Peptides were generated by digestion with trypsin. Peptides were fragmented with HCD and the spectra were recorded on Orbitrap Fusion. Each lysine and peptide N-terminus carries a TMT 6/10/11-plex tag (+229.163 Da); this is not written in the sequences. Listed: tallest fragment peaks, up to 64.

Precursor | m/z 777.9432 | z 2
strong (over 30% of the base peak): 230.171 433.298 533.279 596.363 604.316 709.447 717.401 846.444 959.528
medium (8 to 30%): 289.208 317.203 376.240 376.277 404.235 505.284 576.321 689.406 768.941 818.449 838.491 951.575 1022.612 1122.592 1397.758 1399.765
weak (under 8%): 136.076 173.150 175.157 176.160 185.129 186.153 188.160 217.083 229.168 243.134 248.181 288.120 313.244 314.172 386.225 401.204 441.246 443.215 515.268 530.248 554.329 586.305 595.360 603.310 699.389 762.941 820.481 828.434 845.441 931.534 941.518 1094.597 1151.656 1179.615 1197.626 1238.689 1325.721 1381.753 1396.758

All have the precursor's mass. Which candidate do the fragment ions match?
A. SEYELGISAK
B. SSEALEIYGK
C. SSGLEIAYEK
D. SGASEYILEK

It is B, SSEALEIYGK. Matches (b and y ions) = 4 for A, 18 for B, 7 for C and 4 for D.

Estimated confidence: secure, 99%
Fragment matches: y1 at 376.28, y2 at 433.30, y3 at 596.36, y4 at 709.45, y5 at 838.49, y6 at 951.58, y7 at 1022.61, y8 at 1151.66, y9 at 1238.69, b1 at 317.20, b2 at 404.24, b3 at 533.28, b4 at 604.32, b5 at 717.40, b6 at 846.44, b7 at 959.53, b8 at 1122.59, b9 at 1179.62, y5-H2O at 820.48, b2-H2O at 386.23, b3-H2O at 515.27, b4-H2O at 586.31, b5-H2O at 699.39, b6-H2O at 828.43, b7-H2O at 941.52, a1 at 289.21, a2 at 376.24, a3 at 505.28, a4 at 576.32, a5 at 689.41, a6 at 818.45, a7 at 931.53, a8 at 1094.60, parent-H2O^2+ at 768.94, int(AL) at 185.13, int(SE) at 217.08, int(LE) at 243.13, int(SEA) at 288.12, int(EAL) at 314.17, int(SEAL) at 401.20, int(EALE) at 443.22, immonium Y at 136.08, intact tag at 230.17